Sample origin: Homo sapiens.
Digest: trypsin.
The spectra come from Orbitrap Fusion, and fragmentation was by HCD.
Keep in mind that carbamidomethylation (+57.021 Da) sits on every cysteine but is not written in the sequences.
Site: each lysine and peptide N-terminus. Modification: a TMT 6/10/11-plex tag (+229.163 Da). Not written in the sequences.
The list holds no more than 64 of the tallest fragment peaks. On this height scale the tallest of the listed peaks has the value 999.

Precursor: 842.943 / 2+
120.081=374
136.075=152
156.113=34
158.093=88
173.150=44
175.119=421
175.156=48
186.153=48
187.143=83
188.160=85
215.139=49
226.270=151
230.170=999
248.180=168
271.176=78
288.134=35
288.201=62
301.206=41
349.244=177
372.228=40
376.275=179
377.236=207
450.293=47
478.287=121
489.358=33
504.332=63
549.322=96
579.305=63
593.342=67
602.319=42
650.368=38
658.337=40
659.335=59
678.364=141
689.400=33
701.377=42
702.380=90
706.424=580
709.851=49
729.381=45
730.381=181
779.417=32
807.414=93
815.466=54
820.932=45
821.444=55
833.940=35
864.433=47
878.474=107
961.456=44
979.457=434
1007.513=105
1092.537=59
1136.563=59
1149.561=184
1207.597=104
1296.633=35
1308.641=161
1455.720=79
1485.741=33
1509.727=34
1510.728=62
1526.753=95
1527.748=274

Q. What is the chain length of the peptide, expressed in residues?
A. 13 residues.

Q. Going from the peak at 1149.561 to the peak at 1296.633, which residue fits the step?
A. The spacing comes out at 147.072. That corresponds to phenylalanine (F), residue mass 147.068.

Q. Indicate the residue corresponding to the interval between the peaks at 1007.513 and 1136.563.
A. The gap amounts to 129.050; the matching residue is glutamate (E) at residue mass 129.043.

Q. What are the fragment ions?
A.
  120.08 F immonium
  158.09 y1-NH3
  175.12 y1
  187.14 internal-TL-CO
  215.14 internal-TL
  230.17 cleaved tag
  271.18 y2-NH3
  288.20 y2
  349.24 a1
  372.23 y3-NH3
  377.24 b1
  450.29 a2
  478.29 b2
  549.32 b3
  593.34 y5
  650.37 a4
  678.36 b4
  689.40 y6-NH3
  706.42 y6
  779.42 a5
  807.41 b5
  821.44 y7
  833.94 parent-H2O++
  864.43 b6
  878.47 y8
  961.46 b7-H2O
  979.46 b7
  1007.51 y9
  1092.54 b8
  1136.56 y10
  1149.56 b9
  1207.60 y11
  1296.63 b10
  1308.64 y12

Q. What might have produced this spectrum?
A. FTAEEGDLGFTLR
Confidence: 99%